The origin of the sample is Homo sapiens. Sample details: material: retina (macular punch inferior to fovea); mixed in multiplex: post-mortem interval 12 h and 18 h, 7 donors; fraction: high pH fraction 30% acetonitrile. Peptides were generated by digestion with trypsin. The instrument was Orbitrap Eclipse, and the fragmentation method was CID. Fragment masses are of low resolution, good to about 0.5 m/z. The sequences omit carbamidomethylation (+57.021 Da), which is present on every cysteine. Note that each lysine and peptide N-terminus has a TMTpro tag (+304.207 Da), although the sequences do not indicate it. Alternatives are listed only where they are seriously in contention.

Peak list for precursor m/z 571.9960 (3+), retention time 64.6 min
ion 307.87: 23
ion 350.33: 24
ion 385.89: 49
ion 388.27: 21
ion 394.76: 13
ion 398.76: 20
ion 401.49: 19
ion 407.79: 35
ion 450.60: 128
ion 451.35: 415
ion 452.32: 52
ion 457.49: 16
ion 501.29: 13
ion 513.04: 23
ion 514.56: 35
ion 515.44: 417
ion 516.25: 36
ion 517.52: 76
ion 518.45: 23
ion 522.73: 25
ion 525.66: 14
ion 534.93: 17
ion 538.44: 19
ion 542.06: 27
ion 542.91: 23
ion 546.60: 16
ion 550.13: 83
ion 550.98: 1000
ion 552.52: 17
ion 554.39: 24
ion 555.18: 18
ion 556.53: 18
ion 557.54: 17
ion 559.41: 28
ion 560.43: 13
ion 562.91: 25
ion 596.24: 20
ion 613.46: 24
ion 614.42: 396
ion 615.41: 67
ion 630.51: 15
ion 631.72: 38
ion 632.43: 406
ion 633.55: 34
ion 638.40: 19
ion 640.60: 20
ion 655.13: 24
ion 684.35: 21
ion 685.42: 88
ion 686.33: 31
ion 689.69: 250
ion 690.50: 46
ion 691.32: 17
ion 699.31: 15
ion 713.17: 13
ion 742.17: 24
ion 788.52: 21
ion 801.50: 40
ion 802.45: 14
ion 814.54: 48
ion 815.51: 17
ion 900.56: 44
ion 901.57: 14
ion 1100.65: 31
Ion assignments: 307.87 y2²⁺ | 407.79 y4²⁺ | 450.60 b5²⁺ | 451.35 y1 | 452.32 y1 13C | 515.44 b6²⁺ | 550.98 b7²⁺ | 614.42 y2 | 615.41 y2 13C | 632.43 b8²⁺ | 685.42 y3 | 686.33 y3 13C | 801.50 b4 | 802.45 b4 13C | 814.54 y4 | 815.51 y4 13C | 900.56 b5 | 901.57 b5 13C | 1100.65 b7
Rank 1: GYIYVEAYK
ID confidence: very high
Mods: only the fixed ones; Chemical formula: C70[13C]14H126N12[15N]4O21; Calculated mass: 1712.9635 Da; Mass error: +1.6 ppm; From protein: Transcription elongation factor SPT5 (SUPT5H, O00267); Position in protein: 223-231; Protein's organism: Homo sapiens; Precursor neutral mass: 1712.966 Da; Order taken from the database: G1-Y4